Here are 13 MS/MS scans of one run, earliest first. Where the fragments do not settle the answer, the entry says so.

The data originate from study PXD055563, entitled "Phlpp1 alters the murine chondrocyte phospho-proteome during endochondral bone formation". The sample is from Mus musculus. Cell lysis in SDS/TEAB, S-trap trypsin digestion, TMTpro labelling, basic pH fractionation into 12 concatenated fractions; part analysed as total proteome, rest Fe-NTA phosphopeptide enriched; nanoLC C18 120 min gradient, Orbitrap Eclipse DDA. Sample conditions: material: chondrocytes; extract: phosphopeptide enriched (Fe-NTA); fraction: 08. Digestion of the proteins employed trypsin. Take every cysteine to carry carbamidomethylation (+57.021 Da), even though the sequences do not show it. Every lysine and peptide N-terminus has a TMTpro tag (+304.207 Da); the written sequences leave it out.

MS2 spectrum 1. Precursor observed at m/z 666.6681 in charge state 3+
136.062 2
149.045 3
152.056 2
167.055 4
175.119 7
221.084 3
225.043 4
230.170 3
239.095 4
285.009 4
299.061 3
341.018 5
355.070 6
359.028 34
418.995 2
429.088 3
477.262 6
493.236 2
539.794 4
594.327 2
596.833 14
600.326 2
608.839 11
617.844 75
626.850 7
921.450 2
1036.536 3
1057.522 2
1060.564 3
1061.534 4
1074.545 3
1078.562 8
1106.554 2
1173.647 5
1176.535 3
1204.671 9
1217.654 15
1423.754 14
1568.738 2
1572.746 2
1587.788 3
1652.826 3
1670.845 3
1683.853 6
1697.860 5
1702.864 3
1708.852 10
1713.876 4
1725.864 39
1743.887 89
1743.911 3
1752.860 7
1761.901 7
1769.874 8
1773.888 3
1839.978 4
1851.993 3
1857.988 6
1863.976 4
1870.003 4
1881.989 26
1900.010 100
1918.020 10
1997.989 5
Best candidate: GDSKGS(+79.97)RESSGSR
ID confidence: 45%
Not ruled out: GDS(+79.97)KGSRESSGSR [35%]
The site of the modification is ambiguous.
Measured neutral mass: 1996.982 Da
Annotation (best match): 1423.754 -> y(11)-H3PO4, 175.119 -> y(1), 477.262 -> b(2), 1997.989 -> prec, 493.236 -> y(5)

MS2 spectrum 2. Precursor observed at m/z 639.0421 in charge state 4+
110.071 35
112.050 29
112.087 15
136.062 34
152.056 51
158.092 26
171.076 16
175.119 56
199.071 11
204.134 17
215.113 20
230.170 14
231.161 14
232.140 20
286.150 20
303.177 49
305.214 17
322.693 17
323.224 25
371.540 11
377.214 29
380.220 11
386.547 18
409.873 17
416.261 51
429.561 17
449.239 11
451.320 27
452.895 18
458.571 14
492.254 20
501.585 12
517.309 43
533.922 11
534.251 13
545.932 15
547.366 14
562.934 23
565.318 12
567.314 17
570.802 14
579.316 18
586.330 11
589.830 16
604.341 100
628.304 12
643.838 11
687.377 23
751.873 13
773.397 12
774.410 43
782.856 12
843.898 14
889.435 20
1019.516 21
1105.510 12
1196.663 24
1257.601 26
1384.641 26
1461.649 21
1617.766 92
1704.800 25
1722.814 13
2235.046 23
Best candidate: RNS(+79.97)YRGHESEDSM(+15.99)STLAGR
ID confidence: 99%
Species: Mus musculus
Measured neutral mass: 2552.139 Da
Annotation: 604.341 -> y(6), 1617.766 -> b(11)-H3PO4, 175.119 -> y(1), 416.261 -> y(4), 303.177 -> y(3), 517.309 -> y(5), 774.410 -> y(8)-CH4SO, 110.071 -> imm. H, 158.092 -> y(1)-NH3, 1384.641 -> b(8), 1704.800 -> b(12)-H3PO4, 687.377 -> y(7)-CH4SO, 286.150 -> y(3)-NH3, 889.435 -> y(9)-CH4SO, 232.140 -> y(2), 215.113 -> y(2)-NH3, 579.316 -> b(7)-H3PO4²⁺, 305.214 -> whole tag, 322.693 -> b(3)-H3PO4²⁺, 112.087 -> imm. R-NH3, 547.366 -> a(2), 231.161 -> b(1)²⁺, 751.873 -> b(10)-H3PO4²⁺, 1105.510 -> y(11)-CH4SO, 628.304 -> b(7)²⁺, 586.330 -> y(6)-H2O, 643.838 -> b(8)-H3PO4²⁺

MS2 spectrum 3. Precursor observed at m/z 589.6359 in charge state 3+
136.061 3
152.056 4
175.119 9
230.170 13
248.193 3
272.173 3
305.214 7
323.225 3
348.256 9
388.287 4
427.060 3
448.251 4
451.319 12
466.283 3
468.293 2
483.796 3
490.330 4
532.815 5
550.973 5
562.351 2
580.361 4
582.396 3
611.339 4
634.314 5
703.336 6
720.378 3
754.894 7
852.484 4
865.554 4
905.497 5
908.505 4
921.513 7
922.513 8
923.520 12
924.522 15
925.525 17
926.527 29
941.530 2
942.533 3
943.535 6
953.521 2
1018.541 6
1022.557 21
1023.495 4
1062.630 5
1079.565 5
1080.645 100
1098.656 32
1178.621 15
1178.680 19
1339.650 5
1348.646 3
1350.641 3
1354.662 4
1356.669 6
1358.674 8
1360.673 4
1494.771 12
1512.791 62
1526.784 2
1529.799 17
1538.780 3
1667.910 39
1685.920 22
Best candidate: NKDS(+79.97)GEVSSR
ID confidence: 90%
Species: Mus musculus
Measured neutral mass: 1765.886 Da
Annotation: 175.119 -> y(1), 305.214 -> whole tag, 703.336 -> y(7)-H3PO4, 634.314 -> y(6), 611.339 -> b(6)-H3PO4²⁺, 448.251 -> y(4), 483.796 -> b(3)²⁺, 1348.646 -> y(9)

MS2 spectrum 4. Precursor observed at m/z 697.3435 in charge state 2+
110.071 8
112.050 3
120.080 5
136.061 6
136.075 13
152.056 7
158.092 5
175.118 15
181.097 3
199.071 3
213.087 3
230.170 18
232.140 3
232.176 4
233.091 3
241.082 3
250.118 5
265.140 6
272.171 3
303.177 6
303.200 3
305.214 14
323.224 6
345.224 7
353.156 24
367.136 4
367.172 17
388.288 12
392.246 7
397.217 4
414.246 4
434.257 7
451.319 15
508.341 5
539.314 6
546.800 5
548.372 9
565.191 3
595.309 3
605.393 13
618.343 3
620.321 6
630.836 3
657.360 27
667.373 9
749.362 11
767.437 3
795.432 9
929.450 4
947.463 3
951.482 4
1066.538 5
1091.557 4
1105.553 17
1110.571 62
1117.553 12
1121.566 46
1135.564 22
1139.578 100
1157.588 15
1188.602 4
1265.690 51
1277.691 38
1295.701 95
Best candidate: SFQQSS(+79.97)LGR
ID confidence: 70%
Not ruled out: SFQQS(+79.97)SLGR [20%]
The site of the modification is ambiguous.
Measured neutral mass: 1392.672 Da
Annotation (best match): 175.118 -> y(1), 305.214 -> whole tag, 795.432 -> b(4), 667.373 -> b(3), 345.224 -> y(3), 392.246 -> b(1), 539.314 -> b(2), 158.092 -> y(1)-NH3, 120.080 -> imm. F, 951.482 -> b(6)-H3PO4, 414.246 -> y(4)-H3PO4, 232.140 -> y(2), 767.437 -> a(4)

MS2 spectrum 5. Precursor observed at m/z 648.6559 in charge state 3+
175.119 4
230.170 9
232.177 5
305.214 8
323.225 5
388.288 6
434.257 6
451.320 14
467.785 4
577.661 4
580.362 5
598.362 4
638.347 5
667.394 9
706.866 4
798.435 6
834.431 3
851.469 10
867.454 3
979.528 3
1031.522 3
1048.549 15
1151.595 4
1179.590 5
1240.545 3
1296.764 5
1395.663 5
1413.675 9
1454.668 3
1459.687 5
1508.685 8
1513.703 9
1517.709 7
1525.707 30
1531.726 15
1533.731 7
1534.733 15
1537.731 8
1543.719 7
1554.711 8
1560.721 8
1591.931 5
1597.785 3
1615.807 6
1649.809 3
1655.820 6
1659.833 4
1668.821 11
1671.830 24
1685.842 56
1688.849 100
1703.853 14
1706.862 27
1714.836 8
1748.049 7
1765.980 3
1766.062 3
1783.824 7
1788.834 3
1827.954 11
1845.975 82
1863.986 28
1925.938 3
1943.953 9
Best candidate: EGFGRQS(+79.97)MSEK
ID confidence: 90%
Species: Mus musculus
Measured neutral mass: 1942.946 Da
Annotation: 1048.549 -> b(7)-H3PO4, 451.320 -> y(1), 851.469 -> b(5), 1943.953 -> prec, 667.394 -> y(3), 305.214 -> whole tag, 434.257 -> b(1), 798.435 -> y(4), 1395.663 -> b(10)-H3PO4, 580.362 -> y(2), 638.347 -> b(3), 1179.590 -> b(8)-H3PO4, 706.866 -> y(10)-H3PO4²⁺, 979.528 -> b(6), 867.454 -> y(5)-H3PO4

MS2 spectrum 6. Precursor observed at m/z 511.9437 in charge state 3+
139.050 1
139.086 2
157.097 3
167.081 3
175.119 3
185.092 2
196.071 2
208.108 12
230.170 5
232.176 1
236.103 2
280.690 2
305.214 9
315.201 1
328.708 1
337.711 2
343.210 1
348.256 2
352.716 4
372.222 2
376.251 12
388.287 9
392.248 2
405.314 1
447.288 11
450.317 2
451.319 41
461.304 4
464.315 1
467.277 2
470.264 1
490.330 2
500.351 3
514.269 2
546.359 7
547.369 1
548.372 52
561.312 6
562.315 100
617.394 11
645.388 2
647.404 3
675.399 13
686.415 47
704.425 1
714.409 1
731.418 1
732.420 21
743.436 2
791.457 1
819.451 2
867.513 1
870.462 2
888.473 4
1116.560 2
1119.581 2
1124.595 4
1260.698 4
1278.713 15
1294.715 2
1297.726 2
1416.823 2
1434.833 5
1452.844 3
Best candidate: AADLGSS(+79.97)PK
ID confidence: 98%
Species: Mus musculus
Measured neutral mass: 1532.809 Da
Annotation: 562.315 -> b(3), 548.372 -> y(2), 451.319 -> y(1), 732.420 -> b(5), 675.399 -> b(4), 376.251 -> b(1), 447.288 -> b(2), 617.394 -> y(3)-H3PO4, 305.214 -> whole tag, 352.716 -> y(4)-H3PO4²⁺, 888.473 -> b(7)-H3PO4, 647.404 -> a(4), 348.256 -> a(1), 819.451 -> b(6), 714.409 -> b(5)-H2O, 704.425 -> y(4)-H3PO4, 791.457 -> a(6)

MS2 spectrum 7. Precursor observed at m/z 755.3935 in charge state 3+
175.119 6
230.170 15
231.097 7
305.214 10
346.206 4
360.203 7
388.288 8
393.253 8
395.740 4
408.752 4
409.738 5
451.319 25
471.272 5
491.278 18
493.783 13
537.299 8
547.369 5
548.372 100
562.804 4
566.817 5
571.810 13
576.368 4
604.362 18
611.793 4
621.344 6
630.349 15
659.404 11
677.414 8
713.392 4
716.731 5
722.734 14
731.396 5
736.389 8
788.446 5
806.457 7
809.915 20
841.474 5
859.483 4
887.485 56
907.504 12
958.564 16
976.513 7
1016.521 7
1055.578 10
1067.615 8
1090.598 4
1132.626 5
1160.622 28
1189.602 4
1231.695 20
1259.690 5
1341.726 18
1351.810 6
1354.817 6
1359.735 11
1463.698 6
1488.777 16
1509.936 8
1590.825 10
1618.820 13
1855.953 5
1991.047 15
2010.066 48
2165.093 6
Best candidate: EREVS(+79.97)VSSVTEEPK
ID confidence: 90%
Not ruled out: EREVSVS(+79.97)SVTEEPK [5%]
The site of the modification is ambiguous.
Species: Mus musculus
Measured neutral mass: 2263.159 Da
Annotation (best match): 548.372 -> y(2), 887.485 -> b(5)-H3PO4, 1160.622 -> b(8)-H3PO4, 451.319 -> y(1), 809.915 -> b(12)-H3PO4²⁺, 630.349 -> b(9)-H3PO4²⁺, 722.734 -> prec-H3PO4³⁺, 1618.820 -> b(12)-H3PO4, 493.783 -> b(6)-H3PO4²⁺, 907.504 -> y(5), 659.404 -> y(3)-H2O, 305.214 -> whole tag, 677.414 -> y(3), 537.299 -> b(7)-H3PO4²⁺, 806.457 -> y(4), 231.097 -> internal TE, 360.203 -> b(3)²⁺, 1259.690 -> b(9)-H3PO4, 409.738 -> b(4)²⁺, 788.446 -> y(4)-H2O

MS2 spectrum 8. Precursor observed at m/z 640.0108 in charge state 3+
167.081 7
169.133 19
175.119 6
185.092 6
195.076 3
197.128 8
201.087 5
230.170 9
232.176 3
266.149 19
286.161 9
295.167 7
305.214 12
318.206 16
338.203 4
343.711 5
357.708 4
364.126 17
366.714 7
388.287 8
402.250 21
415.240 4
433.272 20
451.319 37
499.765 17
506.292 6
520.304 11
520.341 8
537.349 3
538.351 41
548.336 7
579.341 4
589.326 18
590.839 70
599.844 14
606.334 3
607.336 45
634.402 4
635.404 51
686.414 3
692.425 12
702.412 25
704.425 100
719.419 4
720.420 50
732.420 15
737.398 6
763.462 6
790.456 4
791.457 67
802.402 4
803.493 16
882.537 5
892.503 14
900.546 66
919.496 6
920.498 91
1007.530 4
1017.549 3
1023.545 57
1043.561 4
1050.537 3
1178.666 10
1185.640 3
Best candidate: QSSLAEPVS(+79.97)PSK
ID confidence: 99%
Species: Mus musculus
Measured neutral mass: 1917.011 Da
Annotation: 704.425 -> y(4)-H3PO4, 920.498 -> b(6), 791.457 -> b(5), 900.546 -> y(6)-H3PO4, 635.404 -> y(3), 720.420 -> b(4), 607.336 -> b(3), 538.351 -> y(2), 451.319 -> y(1), 702.412 -> b(4)-H2O, 402.250 -> y(5)-H3PO4²⁺, 433.272 -> b(1), 169.133 -> internal PV-CO, 589.326 -> b(3)-H2O, 499.765 -> y(6)²⁺, 364.126 -> internal PVS(+79.97), 803.493 -> y(5)-H3PO4, 318.206 -> y(3)²⁺, 892.503 -> a(6), 305.214 -> whole tag, 692.425 -> a(4), 520.304 -> b(2), 197.128 -> internal PV, 520.341 -> y(2)-H2O, 167.081 -> internal PS-H2O, 763.462 -> a(5), 185.092 -> internal PS, 201.087 -> internal AE, 802.402 -> y(4), 579.341 -> a(3), 1185.640 -> b(9)-H3PO4, 1017.549 -> b(7)

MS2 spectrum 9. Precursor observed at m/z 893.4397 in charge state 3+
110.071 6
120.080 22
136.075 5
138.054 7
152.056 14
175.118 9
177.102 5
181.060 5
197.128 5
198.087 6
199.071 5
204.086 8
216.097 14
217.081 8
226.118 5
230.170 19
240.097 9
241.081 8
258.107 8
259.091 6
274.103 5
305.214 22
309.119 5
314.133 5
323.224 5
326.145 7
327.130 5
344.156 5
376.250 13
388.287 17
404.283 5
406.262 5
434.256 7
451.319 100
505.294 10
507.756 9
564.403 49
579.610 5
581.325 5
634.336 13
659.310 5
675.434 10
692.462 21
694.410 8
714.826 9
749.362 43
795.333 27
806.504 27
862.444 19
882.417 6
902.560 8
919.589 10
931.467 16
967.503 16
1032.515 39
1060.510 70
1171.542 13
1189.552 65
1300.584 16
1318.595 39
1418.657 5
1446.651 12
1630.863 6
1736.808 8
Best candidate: AEEDLS(+79.97)EEEQSQLNQLK
ID confidence: 99%
Species: Mus musculus
Measured neutral mass: 2677.297 Da
Annotation: 451.319 -> y(1), 1060.510 -> b(7)-H3PO4, 1189.552 -> b(8)-H3PO4, 564.403 -> y(2), 749.362 -> b(4), 1318.595 -> b(9)-H3PO4, 806.504 -> y(4), 305.214 -> whole tag, 692.462 -> y(3), 862.444 -> b(5), 931.467 -> b(6)-H3PO4, 216.097 -> internal QS, 634.336 -> b(3), 376.250 -> b(1), 1446.651 -> b(10)-H3PO4, 919.589 -> y(5), 675.434 -> y(3)-NH3, 505.294 -> b(2), 240.097 -> internal EQ-H2O, 241.081 -> internal EE-H2O, 258.107 -> internal EQ, 902.560 -> y(5)-NH3, 326.145 -> internal QSQ-H2O, 259.091 -> internal EE, 198.087 -> internal QS-H2O, 344.156 -> internal QSQ

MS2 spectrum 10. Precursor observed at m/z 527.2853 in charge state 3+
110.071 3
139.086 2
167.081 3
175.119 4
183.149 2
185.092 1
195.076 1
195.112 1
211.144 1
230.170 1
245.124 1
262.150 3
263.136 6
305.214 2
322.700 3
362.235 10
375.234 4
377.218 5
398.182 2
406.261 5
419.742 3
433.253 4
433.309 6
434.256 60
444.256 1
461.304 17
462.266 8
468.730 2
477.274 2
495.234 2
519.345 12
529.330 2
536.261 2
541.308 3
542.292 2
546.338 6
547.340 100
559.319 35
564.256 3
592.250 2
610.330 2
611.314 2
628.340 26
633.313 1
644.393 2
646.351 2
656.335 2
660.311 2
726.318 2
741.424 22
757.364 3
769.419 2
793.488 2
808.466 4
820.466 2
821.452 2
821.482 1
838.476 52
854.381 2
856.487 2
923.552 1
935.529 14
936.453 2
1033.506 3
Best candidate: ELPPLS(+79.97)PSLSR
ID confidence: 99%
Species: Mus musculus
Measured neutral mass: 1578.834 Da
Annotation: 547.340 -> b(2), 434.256 -> b(1), 838.476 -> y(8)-H3PO4, 559.319 -> y(5), 628.340 -> y(6)-H3PO4, 741.424 -> y(7)-H3PO4, 935.529 -> y(9)-H3PO4, 519.345 -> a(2), 462.266 -> y(4), 406.261 -> a(1), 175.119 -> y(1), 375.234 -> y(3), 419.742 -> y(8)-H3PO4²⁺, 1033.506 -> y(9), 262.150 -> y(2), 167.081 -> internal PS-H2O, 541.308 -> y(5)-H2O, 468.730 -> y(8)²⁺, 529.330 -> b(2)-H2O, 183.149 -> internal LP-CO, 936.453 -> y(8), 305.214 -> whole tag, 542.292 -> y(5)-NH3, 726.318 -> y(6), 644.393 -> b(3), 211.144 -> internal LP, 185.092 -> internal PS, 245.124 -> y(2)-NH3, 444.256 -> y(4)-H2O, 923.552 -> b(6)-H3PO4, 195.112 -> internal PP

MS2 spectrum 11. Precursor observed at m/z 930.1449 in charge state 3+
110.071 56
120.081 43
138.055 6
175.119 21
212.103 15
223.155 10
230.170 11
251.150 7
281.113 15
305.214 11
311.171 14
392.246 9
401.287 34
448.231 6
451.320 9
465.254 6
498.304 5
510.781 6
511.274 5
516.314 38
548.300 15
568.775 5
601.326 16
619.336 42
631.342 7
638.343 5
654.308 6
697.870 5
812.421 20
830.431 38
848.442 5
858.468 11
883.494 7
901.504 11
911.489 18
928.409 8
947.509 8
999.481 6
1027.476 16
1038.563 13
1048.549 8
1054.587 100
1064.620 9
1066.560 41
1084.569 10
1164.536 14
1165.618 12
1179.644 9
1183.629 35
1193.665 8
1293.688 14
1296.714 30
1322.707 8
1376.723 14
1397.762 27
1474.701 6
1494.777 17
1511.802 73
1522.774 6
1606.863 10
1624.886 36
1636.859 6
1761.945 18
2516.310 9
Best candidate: SSS(+79.97)APNVHINTIEPVNIDDLIR
ID confidence: 65%
Not ruled out: SS(+79.97)SAPNVHINTIEPVNIDDLIR [30%]
The site of the modification is ambiguous.
Species: Mus musculus
Measured neutral mass: 2787.413 Da
Annotation (best match): 1054.587 -> y(9), 1511.802 -> y(13), 110.071 -> imm. H, 619.336 -> b(4)-H3PO4, 1066.560 -> b(8)-H3PO4, 830.431 -> b(6)-H3PO4, 516.314 -> y(4), 1624.886 -> y(14), 1183.629 -> y(10), 401.287 -> y(3), 1296.714 -> y(11), 1397.762 -> y(12), 175.119 -> y(1), 1761.945 -> y(15), 1494.777 -> y(13)-NH3, 1027.476 -> b(7), 212.103 -> internal PN, 548.300 -> b(3)-H3PO4, 1164.536 -> b(8), 1293.688 -> b(10)-H3PO4, 311.171 -> internal PNV, 1165.618 -> y(10)-H2O, 858.468 -> y(7), 305.214 -> whole tag, 1606.863 -> y(14)-H2O, 223.155 -> internal HI-CO, 1179.644 -> b(9)-H3PO4, 2516.310 -> b(21)-H3PO4, 392.246 -> b(1), 928.409 -> b(6), 251.150 -> internal HI, 631.342 -> y(5), 1636.859 -> b(13)-H3PO4, 448.231 -> internal PNVH, 1474.701 -> b(11)-H2O, 654.308 -> internal PVNIDD, 999.481 -> a(7), 697.870 -> b(11)-H3PO4²⁺, 498.304 -> y(4)-H2O

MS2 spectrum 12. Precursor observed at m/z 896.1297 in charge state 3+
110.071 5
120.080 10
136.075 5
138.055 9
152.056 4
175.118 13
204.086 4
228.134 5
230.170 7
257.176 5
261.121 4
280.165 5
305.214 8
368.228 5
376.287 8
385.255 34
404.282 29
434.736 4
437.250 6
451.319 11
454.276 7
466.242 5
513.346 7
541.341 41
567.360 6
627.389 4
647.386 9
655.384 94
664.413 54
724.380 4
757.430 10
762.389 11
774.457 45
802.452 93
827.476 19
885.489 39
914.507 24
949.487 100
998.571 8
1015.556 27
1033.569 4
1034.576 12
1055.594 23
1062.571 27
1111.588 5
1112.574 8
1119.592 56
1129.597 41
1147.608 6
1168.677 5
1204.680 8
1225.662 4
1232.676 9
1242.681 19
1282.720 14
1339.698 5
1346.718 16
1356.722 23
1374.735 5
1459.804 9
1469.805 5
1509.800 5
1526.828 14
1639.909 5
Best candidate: VHNFM(+15.99)LGLNLNTSYPLS(+79.97)PLR
ID confidence: 99%
Species: Mus musculus
Measured neutral mass: 2685.367 Da
Annotation: 949.487 -> b(5), 655.384 -> b(3), 802.452 -> b(4), 1119.592 -> b(7), 664.413 -> y(6)-H3PO4, 774.457 -> a(4), 541.341 -> b(2), 1129.597 -> y(10)-H3PO4, 885.489 -> b(5)-CH4SO, 385.255 -> y(3), 404.282 -> b(1), 1015.556 -> y(9)-H3PO4, 1062.571 -> b(6), 914.507 -> y(8)-H3PO4, 1356.722 -> y(12)-H3PO4, 1055.594 -> b(7)-CH4SO, 1242.681 -> y(11)-H3PO4, 827.476 -> y(7)-H3PO4, 1346.718 -> b(9), 1282.720 -> b(9)-CH4SO, 1526.828 -> y(14)-H3PO4, 175.118 -> y(1), 1034.576 -> a(6), 762.389 -> y(6), 120.080 -> imm. F, 1459.804 -> b(10), 1232.676 -> b(8), 1204.680 -> a(8), 376.287 -> a(1), 998.571 -> b(6)-CH4SO, 305.214 -> whole tag, 513.346 -> a(2), 454.276 -> y(4)-H3PO4, 567.360 -> y(5)-H3PO4, 110.071 -> imm. H, 466.242 -> b(5)-H2O²⁺, 1168.677 -> b(8)-CH4SO, 136.075 -> imm. Y, 228.134 -> internal LN, 1469.805 -> y(13)-H3PO4, 1639.909 -> y(15)-H3PO4, 368.228 -> y(3)-NH3, 261.121 -> internal YP, 627.389 -> a(3)

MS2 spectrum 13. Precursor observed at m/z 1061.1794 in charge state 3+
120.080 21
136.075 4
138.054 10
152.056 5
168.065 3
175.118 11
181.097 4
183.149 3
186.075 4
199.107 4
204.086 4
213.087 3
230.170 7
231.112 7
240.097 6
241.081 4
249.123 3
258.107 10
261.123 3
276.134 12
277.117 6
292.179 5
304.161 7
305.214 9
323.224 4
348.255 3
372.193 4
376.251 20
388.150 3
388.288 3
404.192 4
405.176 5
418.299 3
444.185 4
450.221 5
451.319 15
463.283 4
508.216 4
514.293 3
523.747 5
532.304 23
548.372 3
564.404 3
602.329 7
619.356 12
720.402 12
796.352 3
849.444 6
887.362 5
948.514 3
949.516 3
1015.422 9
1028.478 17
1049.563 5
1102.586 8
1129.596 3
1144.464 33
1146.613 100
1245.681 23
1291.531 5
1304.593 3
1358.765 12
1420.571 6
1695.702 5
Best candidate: ASS(+79.97)PCQEFEQFQIVPTVETPYLAR
ID confidence: 98%
Species: Mus musculus
Measured neutral mass: 3180.516 Da
Annotation: 1146.613 -> y(10), 1144.464 -> b(7), 532.304 -> b(3)-H3PO4, 1245.681 -> y(11), 120.080 -> imm. F, 376.251 -> b(1), 1358.765 -> y(12), 619.356 -> y(5), 276.134 -> internal QF, 720.402 -> y(6), 175.118 -> y(1), 258.107 -> internal QE, 1015.422 -> b(6), 305.214 -> whole tag, 602.329 -> y(5)-NH3, 1420.571 -> b(9), 240.097 -> internal QE-H2O, 849.444 -> y(7), 277.117 -> internal EF, 1049.563 -> y(9), 887.362 -> b(5), 1695.702 -> b(11), 1291.531 -> b(8), 405.176 -> internal QEF, 181.097 -> internal PT-H2O, 136.075 -> imm. Y, 199.107 -> internal PT, 404.192 -> internal QFQ, 463.283 -> b(2), 949.516 -> y(8) 13C, 1129.596 -> y(10)-NH3, 261.123 -> internal PY, 249.123 -> internal EF-CO, 348.255 -> a(1), 948.514 -> y(8)